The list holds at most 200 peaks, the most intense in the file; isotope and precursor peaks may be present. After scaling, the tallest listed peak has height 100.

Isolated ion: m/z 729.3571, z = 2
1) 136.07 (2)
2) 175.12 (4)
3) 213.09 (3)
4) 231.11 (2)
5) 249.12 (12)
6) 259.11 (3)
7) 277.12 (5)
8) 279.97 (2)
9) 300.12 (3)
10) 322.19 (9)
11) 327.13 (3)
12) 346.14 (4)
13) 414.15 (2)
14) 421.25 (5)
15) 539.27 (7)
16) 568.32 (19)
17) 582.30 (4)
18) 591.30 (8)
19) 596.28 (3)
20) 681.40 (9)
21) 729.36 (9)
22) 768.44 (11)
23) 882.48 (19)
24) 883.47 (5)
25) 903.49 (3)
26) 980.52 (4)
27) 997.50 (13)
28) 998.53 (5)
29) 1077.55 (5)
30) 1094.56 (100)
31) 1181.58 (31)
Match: EFSPDNSIFVFR 0.99
PTMs: none; Elemental formula: C68H96N16O20; Calculated mass: 1456.6987 Da; Matched intensity: 90%; Cleavages seen: 10 of 11; Stretches of unproven order: E1-F2
Peak labels:
mz,ion
1094.56,y9
1181.58,y10
568.32,y4
882.48,y7
997.50,y8
249.12,a2
768.44,y6
322.19,y2
681.40,y5
729.36,p²⁺
591.30,y10²⁺
539.27,y9-NH3²⁺
421.25,y3
277.12,b2
582.30,y10-H2O²⁺
346.14,b3-H2O
175.12,y1
327.13,internal PDN
213.09,internal PD
259.11,b2-H2O
300.12,internal SPD

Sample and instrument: The specimen is from Drosophila melanogaster. Sample details: strain: S2 cells; material: nuclear extract; extract: immunoprecipitation eluate. The proteins underwent trypsin digestion. Measured on Orbitrap Fusion Lumos.